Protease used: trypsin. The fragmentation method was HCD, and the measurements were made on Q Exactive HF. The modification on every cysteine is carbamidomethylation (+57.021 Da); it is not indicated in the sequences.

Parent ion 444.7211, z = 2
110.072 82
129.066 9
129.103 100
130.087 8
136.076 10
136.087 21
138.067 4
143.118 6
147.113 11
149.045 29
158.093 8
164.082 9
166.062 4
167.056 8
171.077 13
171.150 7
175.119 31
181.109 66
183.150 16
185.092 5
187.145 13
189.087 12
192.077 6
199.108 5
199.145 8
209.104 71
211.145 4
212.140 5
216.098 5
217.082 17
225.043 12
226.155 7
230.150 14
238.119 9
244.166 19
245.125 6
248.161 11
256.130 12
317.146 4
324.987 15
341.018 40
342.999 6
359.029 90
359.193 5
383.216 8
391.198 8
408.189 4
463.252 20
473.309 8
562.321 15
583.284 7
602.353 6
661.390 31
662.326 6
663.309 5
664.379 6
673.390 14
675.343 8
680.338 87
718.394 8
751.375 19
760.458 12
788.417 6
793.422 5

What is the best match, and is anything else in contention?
{"HAPSAYSR": "99%"}

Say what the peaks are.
[(110.072, "imm(H)"), (136.076, "imm(Y)"), (158.093, "y1-17"), (175.119, "y1"), (181.109, "a2"), (209.104, "b2"), (238.119, "APS-18 internal"), (245.125, "y2-17"), (256.130, "APS internal"), (408.189, "y3-17"), (583.284, "y5"), (662.326, "y6-18"), (663.309, "y6-17"), (680.338, "y6"), (751.375, "y7")]
Another precursor seems to contribute: KVVVSQTK (2+, m/z 444.78): y1 147.113, y2 248.161, y4 463.252, y5 562.321, y6 661.390, y7 760.458